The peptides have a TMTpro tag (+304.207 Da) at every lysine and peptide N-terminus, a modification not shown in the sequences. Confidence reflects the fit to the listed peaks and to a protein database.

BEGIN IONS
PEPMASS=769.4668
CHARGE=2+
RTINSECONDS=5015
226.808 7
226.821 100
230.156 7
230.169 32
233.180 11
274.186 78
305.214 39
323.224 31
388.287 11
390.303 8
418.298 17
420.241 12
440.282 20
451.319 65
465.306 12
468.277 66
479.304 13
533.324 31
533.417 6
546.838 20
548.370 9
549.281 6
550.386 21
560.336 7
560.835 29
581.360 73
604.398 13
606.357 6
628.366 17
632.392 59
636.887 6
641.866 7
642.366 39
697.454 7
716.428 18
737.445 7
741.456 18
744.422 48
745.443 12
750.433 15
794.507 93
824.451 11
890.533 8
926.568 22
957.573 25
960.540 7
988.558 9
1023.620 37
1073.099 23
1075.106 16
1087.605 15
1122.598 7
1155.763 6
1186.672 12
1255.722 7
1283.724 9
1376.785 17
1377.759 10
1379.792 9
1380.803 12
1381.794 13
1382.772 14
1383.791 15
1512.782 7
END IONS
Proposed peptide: YLYPFVK (almost certain, 99%)
Modifications: only the fixed ones; Elemental formula: C65[13C]14H118N10[15N]4O16; Precursor mass error: -0.7 ppm; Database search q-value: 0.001; Observed mass: 1536.919 Da; Stretches of unproven order: none
Labelled peaks:
794.507  y4
581.360  b2
468.277  b1
451.319  y1
744.422  b3
305.214  intact tag
957.573  y5
550.386  y2
440.282  a1
716.428  a3
1087.605  b6
697.454  y3

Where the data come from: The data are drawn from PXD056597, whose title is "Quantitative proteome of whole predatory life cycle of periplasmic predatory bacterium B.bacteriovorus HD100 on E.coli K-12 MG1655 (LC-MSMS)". Source species: Bdellovibrio bacteriovorus HD100. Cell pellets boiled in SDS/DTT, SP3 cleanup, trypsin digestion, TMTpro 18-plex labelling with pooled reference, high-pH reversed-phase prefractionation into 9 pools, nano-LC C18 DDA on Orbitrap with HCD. Experimental condition: strain: HD100 and K-12 MG1655; material: cell pellet; genotype: wild type; medium: Ca/HEPES buffer. Protein cleavage by trypsin. Spectra from Orbitrap Fusion Lumos.